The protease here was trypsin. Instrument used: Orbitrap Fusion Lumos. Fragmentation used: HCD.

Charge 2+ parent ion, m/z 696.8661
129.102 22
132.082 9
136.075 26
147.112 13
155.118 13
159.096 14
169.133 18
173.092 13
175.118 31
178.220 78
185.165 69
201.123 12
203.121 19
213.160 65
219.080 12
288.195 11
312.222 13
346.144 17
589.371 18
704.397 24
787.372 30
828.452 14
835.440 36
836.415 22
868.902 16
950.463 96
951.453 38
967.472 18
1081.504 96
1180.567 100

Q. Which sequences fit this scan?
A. LVVMDMDSTLIR
Confidence in the match: almost certain
Runners-up: none in contention

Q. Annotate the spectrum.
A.
  175.12 y1 +R
  589.37 y5
  704.40 y6 +D
  835.44 y7 +M
  950.46 y8 +D
  1081.50 y9 +M
  1180.57 y10 +V
  213.16 b2 +LV
  312.22 b3 +V
  185.17 a2
  346.14 VMD internal